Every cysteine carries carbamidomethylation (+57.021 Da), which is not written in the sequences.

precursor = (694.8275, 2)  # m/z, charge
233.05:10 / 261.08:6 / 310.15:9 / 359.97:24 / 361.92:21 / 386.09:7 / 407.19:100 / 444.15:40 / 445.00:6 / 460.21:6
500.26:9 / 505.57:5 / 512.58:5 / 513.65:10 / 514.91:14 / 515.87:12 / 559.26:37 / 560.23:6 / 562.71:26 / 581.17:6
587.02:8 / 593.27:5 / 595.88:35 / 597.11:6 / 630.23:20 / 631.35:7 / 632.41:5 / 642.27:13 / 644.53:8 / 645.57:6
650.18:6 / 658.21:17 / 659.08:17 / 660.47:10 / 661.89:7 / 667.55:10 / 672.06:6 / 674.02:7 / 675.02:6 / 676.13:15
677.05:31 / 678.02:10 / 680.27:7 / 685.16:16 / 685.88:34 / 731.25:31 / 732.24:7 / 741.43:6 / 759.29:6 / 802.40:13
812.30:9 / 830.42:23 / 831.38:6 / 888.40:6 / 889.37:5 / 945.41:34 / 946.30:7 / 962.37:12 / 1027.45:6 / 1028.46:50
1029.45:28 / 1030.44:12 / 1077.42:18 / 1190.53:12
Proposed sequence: VVLDCATADPDGR 0.98
Modifications: only the fixed ones
Molecular formula: C56H93N17O22S
Calculated monoisotopic mass: 1387.6402 Da
Bond coverage: 8 of 12
Stretches of unproven order: P10-R13
Ions assigned:
- y4, 444.15
- y5, 559.26
- y6, 630.23
- y7, 731.25
- y8, 802.40
- y9, 962.37
- y10, 1077.42
- y11, 1190.53
- y11++, 595.88
- b6, 658.21
- b7, 759.29
- b8, 830.42
- b9, 945.41
- b7-H2O, 741.43
- b8-H2O, 812.30
- p-H2O++, 685.88
- y4 isotope, 445.00
- y5 isotope, 560.23
- y6 isotope, 631.35
- y7 isotope, 732.24
- b8 isotope, 831.38
- b9 isotope, 946.30

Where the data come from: Only two runs are present: one labelled as a control and one labelled 'PDSSalt', probably a salt treatment or a different sample type. Peptides were produced with trypsin as the protease. Peptide fragmentation: CID. Expect fragment mass errors of up to 0.5 m/z.